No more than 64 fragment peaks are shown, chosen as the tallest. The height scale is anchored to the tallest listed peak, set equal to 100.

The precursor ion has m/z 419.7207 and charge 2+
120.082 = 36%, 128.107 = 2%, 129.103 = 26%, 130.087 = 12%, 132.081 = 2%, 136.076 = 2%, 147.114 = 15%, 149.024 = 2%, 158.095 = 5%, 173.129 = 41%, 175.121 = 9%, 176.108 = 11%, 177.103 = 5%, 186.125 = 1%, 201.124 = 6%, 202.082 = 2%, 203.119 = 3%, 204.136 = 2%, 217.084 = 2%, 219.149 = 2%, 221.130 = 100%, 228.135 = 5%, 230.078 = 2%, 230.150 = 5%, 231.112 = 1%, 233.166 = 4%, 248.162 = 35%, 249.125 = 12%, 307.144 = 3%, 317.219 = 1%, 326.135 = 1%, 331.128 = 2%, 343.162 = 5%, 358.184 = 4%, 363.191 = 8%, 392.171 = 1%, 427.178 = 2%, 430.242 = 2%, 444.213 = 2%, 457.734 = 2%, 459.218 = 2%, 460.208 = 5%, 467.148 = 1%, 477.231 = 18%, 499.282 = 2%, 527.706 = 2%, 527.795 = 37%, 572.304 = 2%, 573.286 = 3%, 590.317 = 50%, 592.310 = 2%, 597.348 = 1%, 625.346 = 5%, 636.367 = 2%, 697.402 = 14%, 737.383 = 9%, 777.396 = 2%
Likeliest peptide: TFLNDTK
Assignment confidence: firm
Theoretical neutral mass: 837.4232 Da; Error: +4.3 ppm; Matched intensity: 66%; Cleavages seen: 6 of 6; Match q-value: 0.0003
Assigned peaks:
| m/z | ion |
|---|---|
| 147.114 | y1 |
| 248.162 | y2 |
| 363.191 | y3 |
| 477.231 | y4 |
| 590.317 | y5 |
| 737.383 | y6 |
| 249.125 | b2 |
| 129.103 | y1-H2O |
| 130.087 | y1-NH3 |
| 230.150 | y2-H2O |
| 460.208 | y4-NH3 |
| 572.304 | y5-H2O |
| 573.286 | y5-NH3 |
| 231.112 | b2-H2O |
| 221.130 | a2 |
| 202.082 | internal ND-CO |
| 217.084 | internal DT |
| 228.135 | internal LN |
| 230.078 | internal ND |
| 331.128 | internal NDT |
| 343.162 | internal LND |
| 444.213 | internal LNDT |
| 120.082 | Imm-F |

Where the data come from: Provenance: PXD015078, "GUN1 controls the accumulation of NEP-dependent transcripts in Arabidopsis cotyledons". Sample species: Arabidopsis thaliana. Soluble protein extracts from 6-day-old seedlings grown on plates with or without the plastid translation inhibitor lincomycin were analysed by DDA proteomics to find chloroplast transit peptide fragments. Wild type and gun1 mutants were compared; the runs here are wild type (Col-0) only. The sample: strain: Col-0; genotype: wild type; material: seedlings (cotyledons); treatment: lincomycin; time: 6 days after sowing; extract: soluble protein fraction. The protease here was trypsin. Source instrument: Q Exactive.